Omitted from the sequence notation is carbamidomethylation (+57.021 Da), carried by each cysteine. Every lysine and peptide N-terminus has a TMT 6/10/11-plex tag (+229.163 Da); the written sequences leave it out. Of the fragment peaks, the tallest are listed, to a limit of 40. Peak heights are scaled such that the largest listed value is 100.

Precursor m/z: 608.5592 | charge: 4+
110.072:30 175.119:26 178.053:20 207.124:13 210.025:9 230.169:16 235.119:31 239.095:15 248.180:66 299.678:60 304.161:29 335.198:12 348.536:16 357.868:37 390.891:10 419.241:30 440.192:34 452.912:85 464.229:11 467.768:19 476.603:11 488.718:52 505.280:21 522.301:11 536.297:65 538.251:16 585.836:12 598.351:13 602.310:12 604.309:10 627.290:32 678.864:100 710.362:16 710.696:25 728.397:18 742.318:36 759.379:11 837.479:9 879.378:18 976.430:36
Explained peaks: 175.12 = y1 +R | 464.23 = y4 +GTM | 627.29 = y5 +Y | 742.32 = y6 +D | 879.38 = y7 +H | 440.19 = y7²⁺ | 976.43 = y8 +P | 488.72 = y8²⁺ | 538.25 = y9²⁺ +V | 598.35 = b3 +RPD | 299.68 = b3²⁺ | 335.20 = b4²⁺ +A | 837.48 = b6 +PA | 419.24 = b6²⁺ | 467.77 = b7²⁺ +P | 536.30 = b8²⁺ +H | 357.87 = b8³⁺ | 585.84 = b9²⁺ +V | 390.89 = b9³⁺ | 678.86 = b11²⁺ +AD | 452.91 = b11³⁺ | 728.40 = b12²⁺ +V | 602.31 = b15³⁺ +PHD | 207.12 = int PH-CO | 235.12 = int PH | 110.07 = Imm-H | 230.17 = whole tag
Top hit: RPDAPAPHVADVPHDYGTMR (confidence 99%)
PTMs: only the fixed ones | Calculated monoisotopic mass: 2430.2066 Da | Backbone bonds with an ion: 13 of 19 | Observed mass: 2430.208 Da

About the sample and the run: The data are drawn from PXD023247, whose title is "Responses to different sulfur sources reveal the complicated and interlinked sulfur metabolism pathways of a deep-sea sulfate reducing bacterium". This one is from Oceanidesulfovibrio marinus. Experimental condition: run type: fraction series; strain: CS1; material: cells. Enzyme used for proteolysis: trypsin. The spectra come from Q Exactive Plus, and fragmentation was by HCD.